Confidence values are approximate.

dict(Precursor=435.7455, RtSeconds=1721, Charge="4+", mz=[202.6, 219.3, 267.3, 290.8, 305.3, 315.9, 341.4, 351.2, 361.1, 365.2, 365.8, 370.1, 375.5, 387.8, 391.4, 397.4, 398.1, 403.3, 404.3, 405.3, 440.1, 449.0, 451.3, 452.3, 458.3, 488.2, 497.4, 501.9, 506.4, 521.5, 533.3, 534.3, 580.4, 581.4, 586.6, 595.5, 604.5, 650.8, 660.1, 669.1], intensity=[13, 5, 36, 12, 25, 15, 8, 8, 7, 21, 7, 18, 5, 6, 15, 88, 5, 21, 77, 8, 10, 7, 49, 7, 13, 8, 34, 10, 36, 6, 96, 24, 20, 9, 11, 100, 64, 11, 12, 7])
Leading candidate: (+304.21)-VEPVDASGTEK(+304.21) (very high, 99%)
Mass error: -1.9 ppm
Bond coverage: 9 of 10
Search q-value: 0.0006
Protein: 4-trimethylaminobutyraldehyde dehydrogenase (Aldh9a1, Q9JLJ3)
Neutral mass: 1738.953 Da
Order taken from the database: P3-V4
Ion assignments: 290.8 -> y(2) 2+, 341.4 -> y(3) 2+, 370.1 -> y(4) 2+, 404.3 -> b(1), 405.3 -> b(1) M+1, 449.0 -> y(6) 2+, 451.3 -> y(1), 452.3 -> y(1) M+1, 458.3 -> b(6) 2+, 501.9 -> b(7) 2+, 506.4 -> y(7) 2+, 521.5 -> b(8)-H2O 2+, 533.3 -> b(2), 534.3 -> b(2) M+1, 580.4 -> y(2), 581.4 -> y(2) M+1, 604.5 -> y(9) 2+, 660.1 -> y(10)-H2O 2+, 669.1 -> y(10) 2+

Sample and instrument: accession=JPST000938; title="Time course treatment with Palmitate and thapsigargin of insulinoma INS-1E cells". The biological source of the sample is Rattus rattus. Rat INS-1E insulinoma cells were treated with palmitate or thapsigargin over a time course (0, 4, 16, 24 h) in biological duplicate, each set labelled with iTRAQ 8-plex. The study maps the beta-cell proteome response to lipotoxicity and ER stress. Experimental condition: material: INS-1E insulinoma cells; strain: INS-1E. Proteins were subjected to digestion with trypsin. Recorded with CID fragmentation (instrument: LTQ Orbitrap Velos). MS2 resolution: low (0.5 m/z tolerance).